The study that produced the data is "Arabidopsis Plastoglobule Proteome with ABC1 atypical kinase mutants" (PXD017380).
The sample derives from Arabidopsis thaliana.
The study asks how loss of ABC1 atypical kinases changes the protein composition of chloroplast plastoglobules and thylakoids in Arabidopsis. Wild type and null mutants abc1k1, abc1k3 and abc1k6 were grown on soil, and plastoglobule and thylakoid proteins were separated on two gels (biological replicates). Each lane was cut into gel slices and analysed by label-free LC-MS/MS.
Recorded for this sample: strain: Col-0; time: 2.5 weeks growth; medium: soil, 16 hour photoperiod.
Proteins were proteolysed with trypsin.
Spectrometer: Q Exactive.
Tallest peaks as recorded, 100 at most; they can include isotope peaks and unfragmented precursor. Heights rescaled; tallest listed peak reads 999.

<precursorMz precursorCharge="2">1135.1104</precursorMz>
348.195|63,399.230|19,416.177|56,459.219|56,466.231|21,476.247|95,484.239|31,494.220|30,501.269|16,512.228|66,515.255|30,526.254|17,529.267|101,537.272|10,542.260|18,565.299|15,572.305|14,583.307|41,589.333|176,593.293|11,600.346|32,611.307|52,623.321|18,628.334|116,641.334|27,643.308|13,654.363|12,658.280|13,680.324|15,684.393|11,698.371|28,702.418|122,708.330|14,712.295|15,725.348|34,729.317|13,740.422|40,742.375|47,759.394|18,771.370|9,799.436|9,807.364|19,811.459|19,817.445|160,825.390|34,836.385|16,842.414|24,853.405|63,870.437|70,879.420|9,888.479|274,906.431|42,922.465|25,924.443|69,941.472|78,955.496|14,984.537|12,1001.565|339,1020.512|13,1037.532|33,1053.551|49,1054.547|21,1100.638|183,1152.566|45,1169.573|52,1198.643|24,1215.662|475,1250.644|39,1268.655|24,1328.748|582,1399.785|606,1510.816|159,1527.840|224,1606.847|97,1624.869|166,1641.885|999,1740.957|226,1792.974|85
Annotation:
y4+	476.247
y5+ +L	589.333
y6+ +I	702.418
y7+ +D	817.445
y8+ +A	888.479
y9+ +L	1001.565
y10+ +V	1100.638
y11+ +D	1215.662
y12+ +L	1328.748
y13+ +A	1399.785
y14+ +Q	1527.840
y15+ +N	1641.885
y16+ +V	1740.957
b5+	529.267
b6+ +V	628.334
b7+ +N	742.375
b8+ +Q	870.437
b9+ +A	941.472
b12+ +LDV	1268.655
y4-NH3+	459.219
y5-NH3+	572.305
y7-H2O+	799.436
y9-NH3+	984.537
y11-NH3+	1198.643
y14-NH3+	1510.816
y15-NH3+	1624.869
y19-NH3++	1020.512
b6-NH3+	611.307
b7-NH3+	725.348
b8-NH3+	853.405
b9-NH3+	924.443
b10-NH3+	1037.532
b11-NH3+	1152.566
b12-H2O+	1250.644
a5+	501.269
DSNV internal	416.177
Proposed sequence: VLDSNVNQALDVLADILQNSK (prob. 0.99)
Chemical formula: C97H165N27O35 | Precursor mass error: +4.5 ppm | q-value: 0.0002